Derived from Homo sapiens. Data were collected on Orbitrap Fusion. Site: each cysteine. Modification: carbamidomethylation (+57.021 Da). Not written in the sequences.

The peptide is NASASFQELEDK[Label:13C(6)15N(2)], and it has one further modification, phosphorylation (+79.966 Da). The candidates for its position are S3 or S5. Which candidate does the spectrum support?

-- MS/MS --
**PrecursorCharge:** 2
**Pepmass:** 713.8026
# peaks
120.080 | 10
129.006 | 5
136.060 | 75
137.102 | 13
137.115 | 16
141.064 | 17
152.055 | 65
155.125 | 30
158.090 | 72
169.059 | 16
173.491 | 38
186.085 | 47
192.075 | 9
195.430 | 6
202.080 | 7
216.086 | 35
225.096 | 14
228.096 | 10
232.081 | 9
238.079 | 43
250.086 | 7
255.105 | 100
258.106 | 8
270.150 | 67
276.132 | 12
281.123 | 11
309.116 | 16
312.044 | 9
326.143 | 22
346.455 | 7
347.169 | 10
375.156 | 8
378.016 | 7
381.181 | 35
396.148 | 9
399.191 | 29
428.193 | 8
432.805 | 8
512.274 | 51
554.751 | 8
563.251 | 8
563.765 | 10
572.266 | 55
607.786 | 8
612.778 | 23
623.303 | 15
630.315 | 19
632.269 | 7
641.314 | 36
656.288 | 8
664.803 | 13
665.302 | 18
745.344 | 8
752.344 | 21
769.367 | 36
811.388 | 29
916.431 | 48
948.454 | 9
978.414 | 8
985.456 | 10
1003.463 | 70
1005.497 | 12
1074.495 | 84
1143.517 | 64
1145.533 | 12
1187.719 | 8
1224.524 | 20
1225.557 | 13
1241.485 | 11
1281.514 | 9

The site of modification is S3; the peptide is NAS[Phospho]ASFQELEDK[Label:13C(6)15N(2)]. The ion evidence from y8 at 1003.463 and y9 at 1074.495 matches a modified S3 and not a modification on S5.

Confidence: 99%
Explained peaks: {"120.08": "F immonium", "137.12": "y1-18", "155.13": "y1", "158.09": "a2", "169.06": "b2-17", "186.09": "b2", "255.11": "b3-98", "258.11": "int(QE)", "270.15": "y2", "276.13": "int(FQ)", "326.14": "b4-98", "381.18": "y3-18", "399.19": "y3", "512.27": "y4", "572.27": "y10-98^2", "607.79": "y11-98^2", "623.30": "y5-18", "641.31": "y5", "664.80": "parent-98^2", "665.30": "parent-98^2 isotope", "752.34": "y6-17", "769.37": "y6", "916.43": "y7", "985.46": "y8-18", "1003.46": "y8", "1074.50": "y9", "1143.52": "y10-98", "1241.49": "y10"}